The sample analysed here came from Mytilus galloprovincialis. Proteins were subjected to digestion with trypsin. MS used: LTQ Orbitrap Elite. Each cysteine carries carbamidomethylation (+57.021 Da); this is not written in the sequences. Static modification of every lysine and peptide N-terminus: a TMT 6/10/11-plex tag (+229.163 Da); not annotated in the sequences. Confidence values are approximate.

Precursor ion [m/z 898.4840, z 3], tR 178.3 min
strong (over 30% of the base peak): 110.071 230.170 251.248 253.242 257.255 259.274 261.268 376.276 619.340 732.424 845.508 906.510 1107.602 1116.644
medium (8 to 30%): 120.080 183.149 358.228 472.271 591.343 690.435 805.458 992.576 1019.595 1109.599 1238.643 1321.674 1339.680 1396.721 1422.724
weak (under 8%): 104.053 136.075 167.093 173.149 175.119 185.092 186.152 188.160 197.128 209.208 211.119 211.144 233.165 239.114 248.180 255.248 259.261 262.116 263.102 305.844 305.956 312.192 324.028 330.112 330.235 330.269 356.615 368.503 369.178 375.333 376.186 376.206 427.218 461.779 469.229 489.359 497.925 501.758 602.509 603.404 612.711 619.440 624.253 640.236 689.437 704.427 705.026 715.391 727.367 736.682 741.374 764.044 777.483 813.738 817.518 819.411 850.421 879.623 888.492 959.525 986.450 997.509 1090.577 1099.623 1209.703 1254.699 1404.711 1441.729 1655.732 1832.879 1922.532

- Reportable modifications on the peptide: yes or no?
  No.

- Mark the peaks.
  y8 = 1116.644, b4 = 732.424, b7 = 1107.602, imm. H = 110.071, b5 = 845.508, b3 = 619.340, intact tag = 230.170, y6 = 906.510, y1 = 376.276, b9 = 1339.680, y4 = 690.435, b8 = 1238.643, y7 = 1019.595, y5 = 805.458, imm. F = 120.080, a3 = 591.343, b2 = 472.271, b10-H2O = 1422.724, PL-CO internal = 183.149, b9-H2O = 1321.674, b6 = 992.576, b1 = 358.228, y2 = 489.359, a4 = 704.427, a1 = 330.235, PL internal = 211.144, y3 = 603.404, y8-NH3 = 1099.623, TH-CO internal = 211.119, imm. M = 104.053, PLT internal = 312.192, b7-NH3 = 1090.577, LFD internal = 376.186, a5 = 817.518, PLTD internal = 427.218, TH internal = 239.114, y6-H2O = 888.492, b4-NH3 = 715.391, FD internal = 263.102, NF internal = 262.116

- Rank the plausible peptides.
  QNFLLFDMTTHPLTDSNIK
ID confidence: almost certain, 99%

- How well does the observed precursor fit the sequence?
  The error is +0.1 ppm, given a calculated m/z of 898.4839.

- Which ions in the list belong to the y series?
  y1, y2, y3, y4, y5, y6, y7 and y8.

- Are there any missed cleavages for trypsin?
  No site was missed.